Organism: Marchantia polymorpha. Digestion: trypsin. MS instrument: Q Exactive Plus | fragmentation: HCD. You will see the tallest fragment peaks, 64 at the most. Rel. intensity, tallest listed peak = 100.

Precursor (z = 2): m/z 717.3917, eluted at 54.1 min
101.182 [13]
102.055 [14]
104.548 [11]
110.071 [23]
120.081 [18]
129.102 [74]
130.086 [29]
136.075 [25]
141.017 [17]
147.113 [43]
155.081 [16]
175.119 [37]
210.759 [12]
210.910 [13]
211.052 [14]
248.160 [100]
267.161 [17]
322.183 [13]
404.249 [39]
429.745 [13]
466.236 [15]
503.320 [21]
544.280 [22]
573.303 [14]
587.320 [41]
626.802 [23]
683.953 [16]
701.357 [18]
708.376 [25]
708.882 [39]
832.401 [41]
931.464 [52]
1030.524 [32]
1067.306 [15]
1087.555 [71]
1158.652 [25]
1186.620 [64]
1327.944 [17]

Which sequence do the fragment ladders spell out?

The precursor has m/z 717.3917 and charge 2+, which gives a neutral mass of 1432.769 Da.

y series from the C-terminal end, starting value H2O + H+ (19.018):
y1 147.113: +128.095 = K
y2 248.160: +101.047 = T
y 404.249: +156.089 = a gap that fits R, or G + V (order open)
y 503.320: +99.071 = V
Last y ion to MH+: 930.46 = a stretch of undetermined residues

Stepping through the b ions from the N-terminus, beginning from a proton (1.007):
b 587.320: +586.313 = a stretch of undetermined residues
b 701.357: +114.037 = N
b 832.401: +131.044 = M
b 931.464: +99.063 = V
b 1030.524: +99.060 = V
b 1087.555: +57.031 = G
b 1186.620: +99.065 = V
Step from the last b ion to MH+ less water: 229.15 = a gap that fits K + T (order open)

Partial sequence: [586.313]NMVVGVTK.

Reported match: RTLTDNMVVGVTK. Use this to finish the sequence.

586.313: RTLTD, 586.307 by calculation
Total: 1432.771 Da calculated, 1432.769 Da from the precursor.

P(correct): 99%
Assignments: y1+ (147.113), y2+ (248.160), y4+ (404.249), y5+ (503.320), b5+ (587.320), b6+ (701.357), b7+ (832.401), b8+ (931.464), b8++ (466.236), b9+ (1030.524), b10+ (1087.555), b10++ (544.280), b11+ (1186.620), y1-H2O+ (129.102), y1-NH3+ (130.086), parent-NH3++ (708.882)